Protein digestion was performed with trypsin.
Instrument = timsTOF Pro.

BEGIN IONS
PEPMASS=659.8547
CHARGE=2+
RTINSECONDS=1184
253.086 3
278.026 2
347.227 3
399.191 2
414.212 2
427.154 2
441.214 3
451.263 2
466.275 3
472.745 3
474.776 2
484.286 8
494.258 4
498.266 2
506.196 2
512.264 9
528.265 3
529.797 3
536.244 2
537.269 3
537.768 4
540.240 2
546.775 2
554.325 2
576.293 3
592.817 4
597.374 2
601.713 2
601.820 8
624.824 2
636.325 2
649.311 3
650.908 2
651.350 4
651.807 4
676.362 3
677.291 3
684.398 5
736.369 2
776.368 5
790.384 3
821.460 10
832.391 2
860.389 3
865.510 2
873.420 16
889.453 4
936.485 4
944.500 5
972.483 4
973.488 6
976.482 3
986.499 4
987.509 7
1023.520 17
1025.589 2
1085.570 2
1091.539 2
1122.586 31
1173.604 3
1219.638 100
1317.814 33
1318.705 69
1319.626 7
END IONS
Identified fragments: 347.23 = y3+ +LSK | 484.29 = y4+ +H | 597.37 = y5+ +L | 684.40 = y6+ +S | 821.46 = y7+ +H | 936.49 = y8+ +D | 1023.52 = y9+ +S | 512.26 = y9++ | 1122.59 = y10+ +V | 1219.64 = y11+ +P | 972.48 = b9+ | 1085.57 = b10+ +L | 466.28 = y4-H2O+ | 651.35 = precursor-NH3++ | 1318.71 = precursor+ | 427.15 = internal-SDHS | 451.26 = internal-SLHL | 536.24 = internal-PVSDH
Likeliest peptide: VPVSDHSLHLSK, 0.99
Formula: C58H95N17O18
Error: -7.0 ppm
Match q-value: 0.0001